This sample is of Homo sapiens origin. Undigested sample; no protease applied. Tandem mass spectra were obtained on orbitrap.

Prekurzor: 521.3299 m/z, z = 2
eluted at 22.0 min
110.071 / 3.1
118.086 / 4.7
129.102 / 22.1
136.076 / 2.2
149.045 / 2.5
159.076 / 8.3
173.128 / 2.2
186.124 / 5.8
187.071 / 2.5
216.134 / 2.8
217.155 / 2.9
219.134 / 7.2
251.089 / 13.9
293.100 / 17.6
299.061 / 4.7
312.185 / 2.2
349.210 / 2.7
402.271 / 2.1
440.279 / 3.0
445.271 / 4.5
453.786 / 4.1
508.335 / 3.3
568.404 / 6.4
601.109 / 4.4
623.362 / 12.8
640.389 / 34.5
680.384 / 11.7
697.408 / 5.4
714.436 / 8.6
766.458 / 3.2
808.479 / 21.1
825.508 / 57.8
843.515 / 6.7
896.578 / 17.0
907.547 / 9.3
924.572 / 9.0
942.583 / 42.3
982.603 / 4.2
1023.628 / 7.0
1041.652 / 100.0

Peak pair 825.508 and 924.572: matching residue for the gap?
Difference 99.064, in line with valine (V) (residue mass 99.068).

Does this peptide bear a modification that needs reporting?
None to report.

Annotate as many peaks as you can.
118.09 y(1), 217.16 y(2), 402.27 y(4), 640.39 b(5), 697.41 b(6), 349.21 b(6)++, 825.51 b(7), 924.57 b(8), 508.34 b(4)-NH3, 623.36 b(5)-NH3, 312.19 b(5)-NH3++, 680.38 b(6)-NH3, 808.48 b(7)-NH3, 907.55 b(8)-NH3, 453.79 b(8)-H2O++, 896.58 a(8), 1041.65 precursor

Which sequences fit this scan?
{"RRIVDGKVV": 0.99}

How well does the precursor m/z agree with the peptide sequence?
Using the theoretical m/z of 521.3300, one obtains an error of -0.2 ppm.